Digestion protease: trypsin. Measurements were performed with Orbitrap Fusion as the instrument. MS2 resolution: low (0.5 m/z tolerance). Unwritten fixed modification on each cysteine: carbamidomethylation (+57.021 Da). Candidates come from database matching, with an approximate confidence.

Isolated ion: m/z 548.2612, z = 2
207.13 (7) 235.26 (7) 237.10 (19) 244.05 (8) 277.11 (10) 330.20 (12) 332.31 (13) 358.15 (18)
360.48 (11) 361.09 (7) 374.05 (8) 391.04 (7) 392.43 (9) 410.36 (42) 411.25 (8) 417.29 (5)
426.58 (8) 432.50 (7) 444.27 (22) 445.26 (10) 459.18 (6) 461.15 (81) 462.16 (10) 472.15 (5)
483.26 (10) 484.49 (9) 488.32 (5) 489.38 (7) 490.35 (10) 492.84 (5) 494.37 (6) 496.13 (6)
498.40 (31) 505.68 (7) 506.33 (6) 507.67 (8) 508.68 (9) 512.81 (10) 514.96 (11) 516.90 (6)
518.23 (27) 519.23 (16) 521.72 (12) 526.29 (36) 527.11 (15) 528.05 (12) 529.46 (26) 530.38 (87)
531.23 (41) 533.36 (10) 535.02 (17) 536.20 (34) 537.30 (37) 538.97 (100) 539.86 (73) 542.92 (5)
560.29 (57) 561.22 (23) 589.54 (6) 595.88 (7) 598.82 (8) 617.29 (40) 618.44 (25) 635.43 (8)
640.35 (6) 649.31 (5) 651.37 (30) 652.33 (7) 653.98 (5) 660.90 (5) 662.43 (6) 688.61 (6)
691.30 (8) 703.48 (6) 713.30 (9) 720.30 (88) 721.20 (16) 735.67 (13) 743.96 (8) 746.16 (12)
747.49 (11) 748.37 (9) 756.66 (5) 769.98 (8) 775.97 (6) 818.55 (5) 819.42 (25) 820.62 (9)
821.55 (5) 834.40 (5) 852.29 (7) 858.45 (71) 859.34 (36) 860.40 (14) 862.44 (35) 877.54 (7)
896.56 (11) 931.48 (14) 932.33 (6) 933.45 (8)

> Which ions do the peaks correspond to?
332.31	y3
461.15	y4
560.29	y5
720.30	y6
819.42	y7
410.36	y7++
277.11	b2
536.20	b4
358.15	b3-H2O
518.23	b4-H2O
617.29	b5-H2O
931.48	b8-H2O
538.97	prec-H2O++
462.16	y4 isotope
561.22	y5 isotope
721.20	y6 isotope
820.62	y7 isotope

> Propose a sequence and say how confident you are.
EFVCVENAK
Match confidence: very strong

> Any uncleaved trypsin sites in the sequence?
The peptide contains none.

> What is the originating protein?
glucose-6-phosphate 1-epimerase (KP509_06G039000, A0A8T2UM50), residues 322 to 330.

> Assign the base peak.
The signal at m/z 538.97 corresponds to prec-H2O++, namely the whole peptide after loss of water.